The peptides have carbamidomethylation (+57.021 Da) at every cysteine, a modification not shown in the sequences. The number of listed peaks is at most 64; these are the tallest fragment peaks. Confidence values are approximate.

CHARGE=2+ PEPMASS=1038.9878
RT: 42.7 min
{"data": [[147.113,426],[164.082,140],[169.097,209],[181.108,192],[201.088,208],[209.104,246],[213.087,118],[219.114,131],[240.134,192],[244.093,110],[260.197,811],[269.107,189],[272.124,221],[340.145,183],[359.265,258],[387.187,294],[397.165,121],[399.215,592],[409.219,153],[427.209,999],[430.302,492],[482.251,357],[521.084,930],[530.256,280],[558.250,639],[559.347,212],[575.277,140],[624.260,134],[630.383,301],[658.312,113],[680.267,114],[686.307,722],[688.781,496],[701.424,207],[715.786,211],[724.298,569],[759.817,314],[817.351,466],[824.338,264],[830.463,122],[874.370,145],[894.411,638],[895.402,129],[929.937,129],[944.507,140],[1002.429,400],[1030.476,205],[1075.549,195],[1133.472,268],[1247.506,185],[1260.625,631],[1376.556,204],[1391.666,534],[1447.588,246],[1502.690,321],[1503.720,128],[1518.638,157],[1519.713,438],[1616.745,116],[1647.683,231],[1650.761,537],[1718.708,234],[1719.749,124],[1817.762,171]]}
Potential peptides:
  AFAHMQMGQMNEAAEAVLK 99%
Modifications: none | Molecular formula: C88H141N25O27S3 | Precursor mass error: +0.9 ppm | Share of listed intensity explained: 84% | Backbone bonds with an ion: 17 of 18 | Stretches of unproven order: A1-F2
Annotation:
147.113 y1
260.197 y2
359.265 y3
430.302 y4
559.347 y5
630.383 y6
701.424 y7
830.463 y8
944.507 y9
1075.549 y10
1260.625 y12
1391.666 y13
1519.713 y14
1650.761 y15
894.411 y16^2+
929.937 y17^2+
219.114 b2
427.209 b4
558.250 b5
686.307 b6
817.351 b7
874.370 b8
1002.429 b9
1133.472 b10
1247.506 b11
624.260 b11^2+
1376.556 b12
688.781 b12^2+
1447.588 b13
724.298 b13^2+
1518.638 b14
759.817 b14^2+
1647.683 b15
824.338 b15^2+
1718.708 b16
1817.762 b17
1502.690 y14-NH3
680.267 b12-NH3^2+
715.786 b13-NH3^2+
399.215 a4
530.256 a5
658.312 a6
1030.476 prec-NH3^2+
181.108 internal AH-CO
201.088 internal EA
209.104 internal AH
244.093 internal NE
269.107 internal HM
272.124 internal EAA
340.145 internal AHM
397.165 internal HMQ

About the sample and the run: Species sampled: Myxococcus xanthus DK 1622. Conditions of this sample: strain: DK1622 derivative. Peptides were produced with trypsin as the protease. Instrument of acquisition: Q Exactive.